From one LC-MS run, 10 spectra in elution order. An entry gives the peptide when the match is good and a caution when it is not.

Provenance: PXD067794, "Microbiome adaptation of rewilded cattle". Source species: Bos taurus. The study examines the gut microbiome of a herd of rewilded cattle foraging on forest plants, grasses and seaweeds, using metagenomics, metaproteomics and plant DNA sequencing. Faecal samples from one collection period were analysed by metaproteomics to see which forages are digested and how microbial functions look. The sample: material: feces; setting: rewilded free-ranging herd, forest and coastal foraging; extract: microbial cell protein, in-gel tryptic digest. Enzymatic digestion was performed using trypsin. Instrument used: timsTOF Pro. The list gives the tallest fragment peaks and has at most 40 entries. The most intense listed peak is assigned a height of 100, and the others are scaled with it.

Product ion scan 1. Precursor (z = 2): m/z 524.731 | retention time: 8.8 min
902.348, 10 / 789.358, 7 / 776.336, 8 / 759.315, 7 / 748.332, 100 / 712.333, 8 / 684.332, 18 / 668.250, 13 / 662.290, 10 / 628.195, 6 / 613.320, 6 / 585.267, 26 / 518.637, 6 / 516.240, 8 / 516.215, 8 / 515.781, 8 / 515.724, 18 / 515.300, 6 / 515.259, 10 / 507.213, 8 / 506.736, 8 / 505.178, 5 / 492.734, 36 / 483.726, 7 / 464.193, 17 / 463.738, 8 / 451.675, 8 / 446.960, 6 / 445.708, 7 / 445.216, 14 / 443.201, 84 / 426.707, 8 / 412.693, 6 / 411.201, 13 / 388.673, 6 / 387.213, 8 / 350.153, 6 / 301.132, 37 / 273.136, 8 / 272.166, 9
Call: YHYGM(ox)YAK (confidence 99%)
Bonds covered: 5 of 7
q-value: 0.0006
Marked peaks:
902.348, 10 (b7) / 789.358, 7 (none) / 776.336, 8 (none) / 759.315, 7 (none) / 748.332, 100 (y6) / 712.333, 8 (none) / 684.332, 18 (y6-CH4SO) / 668.250, 13 (b5) / 662.290, 10 (none) / 628.195, 6 (none) / 613.320, 6 (none) / 585.267, 26 (y5) / 518.637, 6 (none) / 516.240, 8 (none) / 516.215, 8 (parent-NH3(2+)) / 515.781, 8 (none) / 515.724, 18 (parent-H2O(2+)) / 515.300, 6 (none) / 515.259, 10 (none) / 507.213, 8 (none) / 506.736, 8 (none) / 505.178, 5 (none) / 492.734, 36 (parent-CH4SO(2+)) / 483.726, 7 (none) / 464.193, 17 (b3) / 463.738, 8 (none) / 451.675, 8 (b7(2+)) / 446.960, 6 (none) / 445.708, 7 (none) / 445.216, 14 (none) / 443.201, 84 (y7(2+)) / 426.707, 8 (none) / 412.693, 6 (none) / 411.201, 13 (y7-CH4SO(2+)) / 388.673, 6 (none) / 387.213, 8 (none) / 350.153, 6 (none) / 301.132, 37 (b2) / 273.136, 8 (a2) / 272.166, 9 (none)

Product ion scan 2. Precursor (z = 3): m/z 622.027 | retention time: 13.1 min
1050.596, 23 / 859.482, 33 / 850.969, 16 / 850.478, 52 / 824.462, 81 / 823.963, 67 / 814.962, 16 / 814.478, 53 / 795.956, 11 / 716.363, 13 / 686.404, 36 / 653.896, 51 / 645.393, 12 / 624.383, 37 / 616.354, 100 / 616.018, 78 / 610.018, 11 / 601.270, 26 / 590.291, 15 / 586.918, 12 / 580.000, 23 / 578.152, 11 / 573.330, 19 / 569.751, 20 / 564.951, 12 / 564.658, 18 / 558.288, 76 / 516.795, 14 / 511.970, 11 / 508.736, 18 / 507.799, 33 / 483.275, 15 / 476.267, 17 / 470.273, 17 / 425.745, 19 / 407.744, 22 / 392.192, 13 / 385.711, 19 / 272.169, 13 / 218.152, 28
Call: VSIRPAPETVKKPQDAK (confidence 90%)
Bonds covered: 7 of 16
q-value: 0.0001
Marked peaks:
1050.596, 23 (b10) / 859.482, 33 (b16(2+)) / 850.969, 16 (b16-NH3(2+)) / 850.478, 52 (b8) / 824.462, 81 (b15(2+) isotope) / 823.963, 67 (b15(2+)) / 814.962, 16 (b15-H2O(2+)) / 814.478, 53 (y7) / 795.956, 11 (none) / 716.363, 13 (none) / 686.404, 36 (none) / 653.896, 51 (b12(2+)) / 645.393, 12 (none) / 624.383, 37 (b6) / 616.354, 100 (parent-NH3(3+)) / 616.018, 78 (parent-H2O(3+)) / 610.018, 11 (none) / 601.270, 26 (none) / 590.291, 15 (none) / 586.918, 12 (none) / 580.000, 23 (none) / 578.152, 11 (none) / 573.330, 19 (none) / 569.751, 20 (none) / 564.951, 12 (none) / 564.658, 18 (none) / 558.288, 76 (y5) / 516.795, 14 (b10-H2O(2+)) / 511.970, 11 (none) / 508.736, 18 (none) / 507.799, 33 (y9(2+)) / 483.275, 15 (none) / 476.267, 17 (b9(2+)) / 470.273, 17 (none) / 425.745, 19 (b8(2+)) / 407.744, 22 (y7(2+)) / 392.192, 13 (none) / 385.711, 19 (none) / 272.169, 13 (none) / 218.152, 28 (y2)

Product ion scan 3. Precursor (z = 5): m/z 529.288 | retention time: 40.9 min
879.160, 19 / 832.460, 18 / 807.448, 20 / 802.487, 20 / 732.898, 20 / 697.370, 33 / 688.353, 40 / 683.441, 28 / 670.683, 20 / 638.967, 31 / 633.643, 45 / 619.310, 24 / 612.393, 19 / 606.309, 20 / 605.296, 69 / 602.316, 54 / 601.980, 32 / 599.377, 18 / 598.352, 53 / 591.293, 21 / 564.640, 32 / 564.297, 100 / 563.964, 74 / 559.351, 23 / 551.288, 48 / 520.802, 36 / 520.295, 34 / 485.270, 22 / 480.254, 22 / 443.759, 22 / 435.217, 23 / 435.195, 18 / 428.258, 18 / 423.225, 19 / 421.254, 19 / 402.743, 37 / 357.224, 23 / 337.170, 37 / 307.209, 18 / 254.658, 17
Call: IDKAVALQNPQAHVIENLHAAAYR (confidence 90%)
Bonds covered: 9 of 23
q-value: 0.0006
Marked peaks:
879.160, 19 (none) / 832.460, 18 (none) / 807.448, 20 (none) / 802.487, 20 (none) / 732.898, 20 (y13(2+)) / 697.370, 33 (y12(2+)) / 688.353, 40 (y6) / 683.441, 28 (none) / 670.683, 20 (none) / 638.967, 31 (none) / 633.643, 45 (none) / 619.310, 24 (none) / 612.393, 19 (none) / 606.309, 20 (none) / 605.296, 69 (none) / 602.316, 54 (y16(3+) isotope) / 601.980, 32 (y16(3+)) / 599.377, 18 (none) / 598.352, 53 (b6) / 591.293, 21 (none) / 564.640, 32 (none) / 564.297, 100 (y15(3+) isotope) / 563.964, 74 (y15(3+)) / 559.351, 23 (none) / 551.288, 48 (y5) / 520.802, 36 (none) / 520.295, 34 (none) / 485.270, 22 (none) / 480.254, 22 (y4) / 443.759, 22 (none) / 435.217, 23 (none) / 435.195, 18 (none) / 428.258, 18 (b4) / 423.225, 19 (none) / 421.254, 19 (int. AHVI) / 402.743, 37 (none) / 357.224, 23 (none) / 337.170, 37 (none) / 307.209, 18 (none) / 254.658, 17 (none)

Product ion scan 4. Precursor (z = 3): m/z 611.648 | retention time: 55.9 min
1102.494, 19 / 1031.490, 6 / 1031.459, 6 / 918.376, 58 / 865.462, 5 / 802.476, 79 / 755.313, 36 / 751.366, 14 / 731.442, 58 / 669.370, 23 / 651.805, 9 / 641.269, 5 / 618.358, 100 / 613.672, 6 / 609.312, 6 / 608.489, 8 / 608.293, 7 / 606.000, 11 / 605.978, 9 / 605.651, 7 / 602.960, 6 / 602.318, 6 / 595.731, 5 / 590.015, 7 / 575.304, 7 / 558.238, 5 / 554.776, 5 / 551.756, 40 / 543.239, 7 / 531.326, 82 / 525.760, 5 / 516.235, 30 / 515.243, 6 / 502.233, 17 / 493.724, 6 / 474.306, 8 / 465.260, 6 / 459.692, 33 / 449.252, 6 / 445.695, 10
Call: M(ox)AGHDINYLALSGVLSR (confidence 99%)
Bonds covered: 8 of 16
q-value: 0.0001
Marked peaks:
1102.494, 19 (b10) / 1031.490, 6 (none) / 1031.459, 6 (b9) / 918.376, 58 (b8) / 865.462, 5 (none) / 802.476, 79 (y8) / 755.313, 36 (b7) / 751.366, 14 (none) / 731.442, 58 (y7) / 669.370, 23 (none) / 651.805, 9 (b12(2+)) / 641.269, 5 (b6) / 618.358, 100 (y6) / 613.672, 6 (none) / 609.312, 6 (none) / 608.489, 8 (none) / 608.293, 7 (b11(2+)) / 606.000, 11 (none) / 605.978, 9 (parent-NH3(3+)) / 605.651, 7 (parent-H2O(3+)) / 602.960, 6 (none) / 602.318, 6 (none) / 595.731, 5 (none) / 590.015, 7 (none) / 575.304, 7 (none) / 558.238, 5 (none) / 554.776, 5 (none) / 551.756, 40 (b10(2+)) / 543.239, 7 (b10-NH3(2+)) / 531.326, 82 (y5) / 525.760, 5 (none) / 516.235, 30 (b9(2+)) / 515.243, 6 (none) / 502.233, 17 (none) / 493.724, 6 (none) / 474.306, 8 (y4) / 465.260, 6 (none) / 459.692, 33 (b8(2+)) / 449.252, 6 (none) / 445.695, 10 (none)

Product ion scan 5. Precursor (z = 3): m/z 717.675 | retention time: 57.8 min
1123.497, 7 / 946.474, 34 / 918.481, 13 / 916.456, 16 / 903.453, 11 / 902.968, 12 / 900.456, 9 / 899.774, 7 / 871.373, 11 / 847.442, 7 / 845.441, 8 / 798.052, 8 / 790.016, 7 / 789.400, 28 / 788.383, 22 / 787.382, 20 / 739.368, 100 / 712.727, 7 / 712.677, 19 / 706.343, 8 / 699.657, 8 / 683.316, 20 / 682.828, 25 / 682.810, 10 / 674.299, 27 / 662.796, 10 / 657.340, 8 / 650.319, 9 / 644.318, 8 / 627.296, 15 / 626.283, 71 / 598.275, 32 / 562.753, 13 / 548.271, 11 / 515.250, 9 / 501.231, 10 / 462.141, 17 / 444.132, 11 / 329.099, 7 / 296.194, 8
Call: DGSSDLVLIGAPHFYEQM(ox)R (confidence 90%)
Bonds covered: 7 of 18
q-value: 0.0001
Marked peaks:
1123.497, 7 (y8) / 946.474, 34 (y16(2+)) / 918.481, 13 (none) / 916.456, 16 (none) / 903.453, 11 (none) / 902.968, 12 (y15(2+)) / 900.456, 9 (b9) / 899.774, 7 (none) / 871.373, 11 (y6-H2O) / 847.442, 7 (none) / 845.441, 8 (y14(2+)) / 798.052, 8 (none) / 790.016, 7 (none) / 789.400, 28 (none) / 788.383, 22 (none) / 787.382, 20 (b8) / 739.368, 100 (y12(2+)) / 712.727, 7 (none) / 712.677, 19 (none) / 706.343, 8 (none) / 699.657, 8 (none) / 683.316, 20 (none) / 682.828, 25 (y11(2+)) / 682.810, 10 (none) / 674.299, 27 (b7) / 662.796, 10 (none) / 657.340, 8 (none) / 650.319, 9 (none) / 644.318, 8 (none) / 627.296, 15 (none) / 626.283, 71 (y10(2+)) / 598.275, 32 (none) / 562.753, 13 (none) / 548.271, 11 (none) / 515.250, 9 (none) / 501.231, 10 (none) / 462.141, 17 (b5) / 444.132, 11 (b5-H2O) / 329.099, 7 (none) / 296.194, 8 (none)

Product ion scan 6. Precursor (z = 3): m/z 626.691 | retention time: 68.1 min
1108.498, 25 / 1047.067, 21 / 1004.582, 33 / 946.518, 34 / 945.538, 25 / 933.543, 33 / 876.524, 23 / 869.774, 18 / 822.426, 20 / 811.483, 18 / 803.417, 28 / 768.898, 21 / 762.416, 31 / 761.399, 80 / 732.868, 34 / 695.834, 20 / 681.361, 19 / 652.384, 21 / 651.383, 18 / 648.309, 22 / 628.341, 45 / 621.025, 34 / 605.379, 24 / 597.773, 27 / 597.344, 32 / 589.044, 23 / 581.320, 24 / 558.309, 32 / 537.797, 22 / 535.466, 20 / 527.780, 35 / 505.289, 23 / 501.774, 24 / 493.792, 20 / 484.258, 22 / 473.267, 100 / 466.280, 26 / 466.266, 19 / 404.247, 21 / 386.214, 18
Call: KFM(ox)PAGLIAGASLLM(ox)VVK (confidence 90%)
Bonds covered: 6 of 17
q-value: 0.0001
Marked peaks:
1108.498, 25 (none) / 1047.067, 21 (none) / 1004.582, 33 (y10) / 946.518, 34 (none) / 945.538, 25 (b9) / 933.543, 33 (y9) / 876.524, 23 (y8) / 869.774, 18 (none) / 822.426, 20 (none) / 811.483, 18 (none) / 803.417, 28 (none) / 768.898, 21 (none) / 762.416, 31 (none) / 761.399, 80 (b7) / 732.868, 34 (none) / 695.834, 20 (none) / 681.361, 19 (none) / 652.384, 21 (none) / 651.383, 18 (none) / 648.309, 22 (b6) / 628.341, 45 (b13-H2O(2+)) / 621.025, 34 (parent-NH3(3+)) / 605.379, 24 (y5) / 597.773, 27 (none) / 597.344, 32 (none) / 589.044, 23 (none) / 581.320, 24 (none) / 558.309, 32 (none) / 537.797, 22 (none) / 535.466, 20 (none) / 527.780, 35 (none) / 505.289, 23 (none) / 501.774, 24 (b10(2+)) / 493.792, 20 (y10-H2O(2+)) / 484.258, 22 (none) / 473.267, 100 (b9(2+)) / 466.280, 26 (none) / 466.266, 19 (none) / 404.247, 21 (none) / 386.214, 18 (none)

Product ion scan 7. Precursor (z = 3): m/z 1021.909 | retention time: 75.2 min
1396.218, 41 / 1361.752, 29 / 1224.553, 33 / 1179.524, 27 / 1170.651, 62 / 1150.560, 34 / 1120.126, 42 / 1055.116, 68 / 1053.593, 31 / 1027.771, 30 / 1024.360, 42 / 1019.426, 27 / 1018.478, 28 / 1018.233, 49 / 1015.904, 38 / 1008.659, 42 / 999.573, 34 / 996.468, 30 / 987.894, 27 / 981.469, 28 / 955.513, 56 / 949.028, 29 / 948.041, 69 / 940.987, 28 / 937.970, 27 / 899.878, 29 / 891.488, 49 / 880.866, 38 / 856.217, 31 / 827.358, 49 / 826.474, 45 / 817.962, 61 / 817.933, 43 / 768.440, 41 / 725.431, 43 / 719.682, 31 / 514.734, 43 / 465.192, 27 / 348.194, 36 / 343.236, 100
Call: VFTVDHKLLPVGQTVFITIETPDGIPVK (confidence 90%)
Bonds covered: 10 of 27
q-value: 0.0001
Marked peaks:
1396.218, 41 (none) / 1361.752, 29 (none) / 1224.553, 33 (none) / 1179.524, 27 (none) / 1170.651, 62 (none) / 1150.560, 34 (none) / 1120.126, 42 (none) / 1055.116, 68 (b19(2+)) / 1053.593, 31 (b9) / 1027.771, 30 (none) / 1024.360, 42 (none) / 1019.426, 27 (none) / 1018.478, 28 (none) / 1018.233, 49 (none) / 1015.904, 38 (parent-H2O(3+)) / 1008.659, 42 (none) / 999.573, 34 (none) / 996.468, 30 (none) / 987.894, 27 (none) / 981.469, 28 (none) / 955.513, 56 (y9) / 949.028, 29 (y18-NH3(2+)) / 948.041, 69 (b17(2+)) / 940.987, 28 (none) / 937.970, 27 (none) / 899.878, 29 (none) / 891.488, 49 (b16(2+)) / 880.866, 38 (none) / 856.217, 31 (none) / 827.358, 49 (none) / 826.474, 45 (y8) / 817.962, 61 (b15(2+)) / 817.933, 43 (none) / 768.440, 41 (b14(2+)) / 725.431, 43 (y7) / 719.682, 31 (none) / 514.734, 43 (none) / 465.192, 27 (none) / 348.194, 36 (b3) / 343.236, 100 (y3)

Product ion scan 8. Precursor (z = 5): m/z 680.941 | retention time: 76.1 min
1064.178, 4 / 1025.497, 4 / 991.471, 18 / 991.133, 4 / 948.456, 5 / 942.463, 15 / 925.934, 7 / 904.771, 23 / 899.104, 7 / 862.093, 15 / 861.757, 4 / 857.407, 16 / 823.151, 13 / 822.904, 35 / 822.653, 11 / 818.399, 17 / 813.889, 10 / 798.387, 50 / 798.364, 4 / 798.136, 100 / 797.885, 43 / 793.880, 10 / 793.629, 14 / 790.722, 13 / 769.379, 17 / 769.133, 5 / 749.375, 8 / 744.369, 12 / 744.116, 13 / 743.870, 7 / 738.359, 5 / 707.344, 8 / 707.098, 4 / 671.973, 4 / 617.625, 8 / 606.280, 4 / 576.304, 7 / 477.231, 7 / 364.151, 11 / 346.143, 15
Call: LVDTFLEDVKNLYHSEAFSINFRDAEEAK (confidence 90%)
Bonds covered: 9 of 28
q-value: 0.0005
Marked peaks:
1064.178, 4 (none) / 1025.497, 4 (none) / 991.471, 18 (y25(3+)) / 991.133, 4 (none) / 948.456, 5 (y8-NH3) / 942.463, 15 (y24(3+)) / 925.934, 7 (y16(2+)) / 904.771, 23 (y23(3+)) / 899.104, 7 (none) / 862.093, 15 (none) / 861.757, 4 (b22(3+)) / 857.407, 16 (y15(2+)) / 823.151, 13 (none) / 822.904, 35 (none) / 822.653, 11 (none) / 818.399, 17 (y7) / 813.889, 10 (y14(2+)) / 798.387, 50 (none) / 798.364, 4 (none) / 798.136, 100 (none) / 797.885, 43 (none) / 793.880, 10 (none) / 793.629, 14 (none) / 790.722, 13 (none) / 769.379, 17 (none) / 769.133, 5 (none) / 749.375, 8 (y13(2+)) / 744.369, 12 (none) / 744.116, 13 (none) / 743.870, 7 (none) / 738.359, 5 (none) / 707.344, 8 (none) / 707.098, 4 (none) / 671.973, 4 (y17(3+)) / 617.625, 8 (y16(3+)) / 606.280, 4 (none) / 576.304, 7 (b5) / 477.231, 7 (int. DTFL) / 364.151, 11 (int. DTF) / 346.143, 15 (none)

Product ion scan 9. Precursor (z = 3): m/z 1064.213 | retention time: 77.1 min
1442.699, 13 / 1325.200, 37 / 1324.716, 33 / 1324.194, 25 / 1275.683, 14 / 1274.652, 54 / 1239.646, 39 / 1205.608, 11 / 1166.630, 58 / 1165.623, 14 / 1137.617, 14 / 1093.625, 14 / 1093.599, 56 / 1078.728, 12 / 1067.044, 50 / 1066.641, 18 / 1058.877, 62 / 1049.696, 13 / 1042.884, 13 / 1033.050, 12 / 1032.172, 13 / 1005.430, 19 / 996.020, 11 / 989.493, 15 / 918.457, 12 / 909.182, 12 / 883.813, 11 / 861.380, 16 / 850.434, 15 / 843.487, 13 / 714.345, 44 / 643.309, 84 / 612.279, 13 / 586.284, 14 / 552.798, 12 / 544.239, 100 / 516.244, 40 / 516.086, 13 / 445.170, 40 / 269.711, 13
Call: (pyro)-QGEFVVAM(ox)GSPFALQNTITSGIVSSAQRPAK (confidence 60%)
Marked peaks:
1442.699, 13 (none) / 1325.200, 37 (none) / 1324.716, 33 (none) / 1324.194, 25 (y26(2+)) / 1275.683, 14 (none) / 1274.652, 54 (y25(2+)) / 1239.646, 39 (none) / 1205.608, 11 (none) / 1166.630, 58 (none) / 1165.623, 14 (y23(2+)) / 1137.617, 14 (none) / 1093.625, 14 (none) / 1093.599, 56 (y21(2+)) / 1078.728, 12 (none) / 1067.044, 50 (none) / 1066.641, 18 (none) / 1058.877, 62 (none) / 1049.696, 13 (none) / 1042.884, 13 (none) / 1033.050, 12 (none) / 1032.172, 13 (none) / 1005.430, 19 (b10) / 996.020, 11 (none) / 989.493, 15 (none) / 918.457, 12 (none) / 909.182, 12 (none) / 883.813, 11 (none) / 861.380, 16 (b8) / 850.434, 15 (none) / 843.487, 13 (none) / 714.345, 44 (b7) / 643.309, 84 (b6) / 612.279, 13 (none) / 586.284, 14 (none) / 552.798, 12 (none) / 544.239, 100 (b5) / 516.244, 40 (a5) / 516.086, 13 (none) / 445.170, 40 (b4) / 269.711, 13 (none)

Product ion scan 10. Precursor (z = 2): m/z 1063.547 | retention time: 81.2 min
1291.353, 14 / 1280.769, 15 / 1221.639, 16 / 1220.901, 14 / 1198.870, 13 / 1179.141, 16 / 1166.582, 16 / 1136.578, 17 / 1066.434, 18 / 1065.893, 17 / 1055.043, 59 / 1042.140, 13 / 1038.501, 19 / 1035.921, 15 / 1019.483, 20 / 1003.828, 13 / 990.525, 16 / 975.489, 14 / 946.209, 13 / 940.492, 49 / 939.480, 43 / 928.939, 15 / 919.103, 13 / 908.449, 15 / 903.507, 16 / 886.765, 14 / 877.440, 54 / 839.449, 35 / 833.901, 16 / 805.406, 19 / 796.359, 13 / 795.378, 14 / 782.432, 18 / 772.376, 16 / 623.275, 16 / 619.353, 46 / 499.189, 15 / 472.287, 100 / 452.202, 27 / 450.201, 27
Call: FTNSPTFLEVLEEFPSLR (confidence 90%)
Bonds covered: 8 of 17
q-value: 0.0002
Marked peaks:
1291.353, 14 (none) / 1280.769, 15 (none) / 1221.639, 16 (none) / 1220.901, 14 (none) / 1198.870, 13 (none) / 1179.141, 16 (none) / 1166.582, 16 (none) / 1136.578, 17 (b10) / 1066.434, 18 (none) / 1065.893, 17 (none) / 1055.043, 59 (parent-NH3(2+)) / 1042.140, 13 (none) / 1038.501, 19 (none) / 1035.921, 15 (none) / 1019.483, 20 (b9-H2O) / 1003.828, 13 (none) / 990.525, 16 (y8) / 975.489, 14 (none) / 946.209, 13 (none) / 940.492, 49 (none) / 939.480, 43 (y16(2+)) / 928.939, 15 (none) / 919.103, 13 (none) / 908.449, 15 (b8) / 903.507, 16 (none) / 886.765, 14 (none) / 877.440, 54 (y7) / 839.449, 35 (none) / 833.901, 16 (none) / 805.406, 19 (none) / 796.359, 13 (none) / 795.378, 14 (b7) / 782.432, 18 (none) / 772.376, 16 (none) / 623.275, 16 (none) / 619.353, 46 (y5) / 499.189, 15 (none) / 472.287, 100 (y4) / 452.202, 27 (none) / 450.201, 27 (b4)